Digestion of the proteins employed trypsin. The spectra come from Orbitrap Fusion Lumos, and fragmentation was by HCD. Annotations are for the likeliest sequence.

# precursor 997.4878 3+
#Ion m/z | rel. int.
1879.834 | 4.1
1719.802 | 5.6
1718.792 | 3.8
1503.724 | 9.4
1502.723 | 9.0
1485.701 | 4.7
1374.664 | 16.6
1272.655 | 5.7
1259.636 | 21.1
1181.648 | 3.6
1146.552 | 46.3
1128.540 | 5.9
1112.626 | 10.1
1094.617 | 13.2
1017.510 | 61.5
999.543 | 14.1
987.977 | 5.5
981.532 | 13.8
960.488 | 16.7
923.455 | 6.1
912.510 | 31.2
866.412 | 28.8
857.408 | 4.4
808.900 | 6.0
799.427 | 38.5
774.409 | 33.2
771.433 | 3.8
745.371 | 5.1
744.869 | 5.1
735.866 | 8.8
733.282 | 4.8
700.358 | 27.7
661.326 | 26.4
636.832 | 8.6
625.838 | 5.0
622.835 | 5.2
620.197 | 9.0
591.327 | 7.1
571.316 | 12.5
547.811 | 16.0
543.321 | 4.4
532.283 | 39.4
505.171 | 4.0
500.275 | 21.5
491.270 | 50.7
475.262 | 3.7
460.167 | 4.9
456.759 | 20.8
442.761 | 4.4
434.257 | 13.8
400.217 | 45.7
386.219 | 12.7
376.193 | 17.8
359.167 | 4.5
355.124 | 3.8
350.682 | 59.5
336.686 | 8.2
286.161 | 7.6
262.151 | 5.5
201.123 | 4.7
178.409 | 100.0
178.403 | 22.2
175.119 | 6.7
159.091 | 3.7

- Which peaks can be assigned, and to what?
  159.091: W immonium, 175.119: y1, 201.123: int. LS, 262.151: y2, 286.161: b2++, 350.682: b3++, 359.167: y3-NH3, 376.193: y3, 400.217: b4++, 434.257: b1, 456.759: b5++, 460.167: int. SEQD, 475.262: y4, 491.270: b6-H2O++, 500.275: b6++, 505.171: int. C[+57.0215]SEQ, 532.283: y5, 543.321: a2, 547.811: b7-H2O++, 571.316: b2, 636.832: b8++, 661.326: y6, 700.358: b3, 735.866: b10-H2O++, 744.869: b10++, 745.371: b10++ isotope, 771.433: a4, 774.409: y7, 799.427: b4, 808.900: b11++, 857.408: b12-H2O++, 866.412: b12++, 912.510: b5, 960.488: y8, 981.532: b6-H2O, 999.543: b6, 1017.510: y9, 1094.617: b7-H2O, 1112.626: b7, 1128.540: y10-H2O, 1146.552: y10, 1259.636: y11, 1272.655: b8, 1374.664: y12, 1485.701: y13-NH3, 1502.723: y13, 1503.724: y13 isotope, 1718.792: y15, 1719.802: y15 isotope

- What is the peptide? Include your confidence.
  [+304.2071]-EHEVLSLC[+57.0215]SEQDIEGWLEGVNSR
Certainty: 0.99
Alternative assignments: none close

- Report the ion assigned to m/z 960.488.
  The m/z 960.488 peak is y8, meaning the last 8 residues (WLEGVNSR), charge 1+.

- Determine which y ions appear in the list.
  y1, y2, y3, y4, y5, y6, y7, y8, y9, y10, y11, y12, y13 and y15.